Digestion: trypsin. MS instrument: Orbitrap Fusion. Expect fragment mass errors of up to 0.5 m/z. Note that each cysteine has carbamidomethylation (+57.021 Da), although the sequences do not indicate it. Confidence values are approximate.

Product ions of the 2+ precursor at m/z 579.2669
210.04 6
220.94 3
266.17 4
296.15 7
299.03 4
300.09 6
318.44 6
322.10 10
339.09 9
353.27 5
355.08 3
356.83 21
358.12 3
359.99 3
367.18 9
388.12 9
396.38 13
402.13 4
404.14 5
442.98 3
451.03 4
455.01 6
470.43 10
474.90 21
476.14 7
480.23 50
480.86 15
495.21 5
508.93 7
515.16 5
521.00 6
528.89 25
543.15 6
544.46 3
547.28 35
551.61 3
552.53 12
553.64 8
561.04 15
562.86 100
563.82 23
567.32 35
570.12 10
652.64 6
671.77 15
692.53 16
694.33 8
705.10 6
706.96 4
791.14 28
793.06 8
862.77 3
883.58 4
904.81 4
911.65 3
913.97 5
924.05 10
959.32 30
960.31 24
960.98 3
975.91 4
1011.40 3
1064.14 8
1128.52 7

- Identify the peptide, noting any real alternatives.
  TPPAPQDEM(ox)R
Est. probability: 0.99

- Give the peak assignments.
  * 322.10 = y2
* 451.03 = y3
* 694.33 = y5
* 791.14 = y6
* 396.38 = y6 2+
* 959.32 = y8
* 480.23 = y8 2+
* 528.89 = y9 2+
* 296.15 = b3
* 367.18 = b4
* 339.09 = a4
* 570.12 = p-H2O 2+

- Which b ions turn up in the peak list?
  b3 and b4.